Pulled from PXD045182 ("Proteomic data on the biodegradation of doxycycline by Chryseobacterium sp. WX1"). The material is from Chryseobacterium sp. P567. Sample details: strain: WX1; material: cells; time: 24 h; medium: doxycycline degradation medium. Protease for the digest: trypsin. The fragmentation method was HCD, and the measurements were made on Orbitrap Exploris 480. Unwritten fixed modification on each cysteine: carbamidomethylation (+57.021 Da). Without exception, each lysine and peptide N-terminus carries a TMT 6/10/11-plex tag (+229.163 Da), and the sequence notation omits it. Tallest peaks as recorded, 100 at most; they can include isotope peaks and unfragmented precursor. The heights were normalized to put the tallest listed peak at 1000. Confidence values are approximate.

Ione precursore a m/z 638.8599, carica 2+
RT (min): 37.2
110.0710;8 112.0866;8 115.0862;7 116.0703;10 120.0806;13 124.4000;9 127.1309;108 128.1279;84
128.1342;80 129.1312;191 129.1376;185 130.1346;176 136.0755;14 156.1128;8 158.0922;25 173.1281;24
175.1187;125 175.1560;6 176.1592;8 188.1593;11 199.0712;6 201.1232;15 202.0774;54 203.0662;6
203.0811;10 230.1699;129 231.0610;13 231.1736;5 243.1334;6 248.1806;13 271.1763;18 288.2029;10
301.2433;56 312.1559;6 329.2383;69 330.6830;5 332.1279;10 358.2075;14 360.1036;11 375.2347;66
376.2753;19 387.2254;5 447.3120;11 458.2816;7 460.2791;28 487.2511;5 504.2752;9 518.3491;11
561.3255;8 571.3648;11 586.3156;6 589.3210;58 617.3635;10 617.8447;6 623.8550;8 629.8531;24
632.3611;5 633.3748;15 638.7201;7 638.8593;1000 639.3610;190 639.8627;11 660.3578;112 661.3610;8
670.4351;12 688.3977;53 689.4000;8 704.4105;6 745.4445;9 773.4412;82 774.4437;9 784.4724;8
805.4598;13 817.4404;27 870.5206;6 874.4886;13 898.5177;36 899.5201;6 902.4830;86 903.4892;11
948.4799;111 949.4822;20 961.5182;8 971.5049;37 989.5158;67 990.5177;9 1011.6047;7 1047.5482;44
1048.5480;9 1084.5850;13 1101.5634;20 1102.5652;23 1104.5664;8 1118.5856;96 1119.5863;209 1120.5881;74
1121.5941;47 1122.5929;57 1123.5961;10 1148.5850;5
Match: VMEALESIR, probability 99%
Modifications: only the fixed ones
Monoisotopic mass: 1275.7060 Da
Precursor error: -0.6 ppm
Matched intensity: 77%
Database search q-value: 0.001
Order taken from the database: none
Fragment matches:
| m/z | ion |
|---|---|
| 175.1187 | y1 |
| 288.2029 | y2 |
| 375.2347 | y3 |
| 504.2752 | y4 |
| 617.3635 | y5 |
| 688.3977 | y6 |
| 817.4404 | y7 |
| 948.4799 | y8 |
| 329.2383 | b1 |
| 460.2791 | b2 |
| 589.3210 | b3 |
| 660.3578 | b4 |
| 773.4412 | b5 |
| 902.4830 | b6 |
| 989.5158 | b7 |
| 158.0922 | y1-NH3 |
| 271.1763 | y2-NH3 |
| 358.2075 | y3-NH3 |
| 487.2511 | y4-NH3 |
| 971.5049 | b7-H2O |
| 1084.5850 | b8-H2O |
| 301.2433 | a1 |
| 561.3255 | a3 |
| 632.3611 | a4 |
| 745.4445 | a5 |
| 874.4886 | a6 |
| 961.5182 | a7 |
| 629.8531 | parent-H2O^2 |
| 638.8593 | parent^2 |
| 173.1281 | int SI-CO |
| 201.1232 | int SI |
| 243.1334 | int LE |
| 332.1279 | int MEA |
| 112.0866 | imm R-NH3 |
| 230.1699 | cleaved tag |
| 127.1309 | reporter ion |
| 128.1279 | reporter ion |
| 128.1342 | reporter ion |
| 129.1312 | reporter ion |
| 129.1376 | reporter ion |
| 130.1346 | reporter ion |
| 231.1736 | cleaved tag isotope |
| 639.3610 | parent^2 isotope |
| 639.8627 | parent^2 2nd isotope |
| 661.3610 | b4 isotope |
| 689.4000 | y6 isotope |
| 774.4437 | b5 isotope |
| 903.4892 | b6 isotope |
| 949.4822 | y8 isotope |
| 990.5177 | b7 isotope |